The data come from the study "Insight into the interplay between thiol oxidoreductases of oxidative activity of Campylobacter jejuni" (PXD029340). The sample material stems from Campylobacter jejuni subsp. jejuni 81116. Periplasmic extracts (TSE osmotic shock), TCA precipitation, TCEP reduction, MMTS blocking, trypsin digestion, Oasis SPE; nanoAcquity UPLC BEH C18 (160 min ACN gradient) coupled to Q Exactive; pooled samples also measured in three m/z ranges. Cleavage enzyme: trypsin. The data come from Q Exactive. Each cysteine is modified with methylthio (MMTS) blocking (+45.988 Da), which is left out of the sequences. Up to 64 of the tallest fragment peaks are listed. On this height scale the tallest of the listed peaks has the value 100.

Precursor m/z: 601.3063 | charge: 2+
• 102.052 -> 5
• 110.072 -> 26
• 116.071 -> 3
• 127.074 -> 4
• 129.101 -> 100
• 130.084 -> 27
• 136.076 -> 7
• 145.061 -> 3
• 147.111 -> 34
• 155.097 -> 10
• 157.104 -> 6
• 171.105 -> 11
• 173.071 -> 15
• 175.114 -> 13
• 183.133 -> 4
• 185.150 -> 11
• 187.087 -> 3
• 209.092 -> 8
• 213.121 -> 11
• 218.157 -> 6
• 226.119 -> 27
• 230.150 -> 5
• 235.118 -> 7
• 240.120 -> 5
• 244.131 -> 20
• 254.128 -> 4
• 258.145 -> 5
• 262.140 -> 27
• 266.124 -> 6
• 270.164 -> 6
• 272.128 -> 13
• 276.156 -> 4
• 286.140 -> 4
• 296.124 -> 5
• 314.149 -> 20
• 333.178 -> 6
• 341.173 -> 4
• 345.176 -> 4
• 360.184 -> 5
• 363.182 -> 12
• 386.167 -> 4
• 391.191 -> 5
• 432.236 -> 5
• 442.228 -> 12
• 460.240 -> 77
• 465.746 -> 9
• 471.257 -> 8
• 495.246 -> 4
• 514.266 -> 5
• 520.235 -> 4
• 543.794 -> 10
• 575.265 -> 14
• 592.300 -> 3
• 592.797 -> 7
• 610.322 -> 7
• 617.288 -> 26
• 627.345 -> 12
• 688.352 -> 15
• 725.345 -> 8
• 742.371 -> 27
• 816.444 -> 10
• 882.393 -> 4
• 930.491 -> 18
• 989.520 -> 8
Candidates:
  DGVNKIDPTDK [confident]
PTMs: none | Chemical formula: C50H84N14O20 | Mass error: -0.5 ppm | Share of listed intensity explained: 58% | Residues the ladder does not order: G2-V3
Peak assignments:
- 129.101: y1-H2O
- 460.240: y4
- 147.111: y1
- 262.140: y2
- 742.371: b7
- 244.131: a3
- 930.491: y8
- 688.352: y6
- 575.265: y5
- 272.128: b3
- 363.182: y3
- 627.345: b6
- 442.228: y4-H2O
- 816.444: y7
- 543.794: y10^2
- 465.746: y8^2
- 471.257: NKID internal
- 725.345: b7-NH3
- 592.797: precursor-NH3^2
- 610.322: b6-NH3
- 514.266: b5
- 345.176: y3-H2O
- 386.167: b4
- 145.061: a2
- 592.300: precursor-H2O^2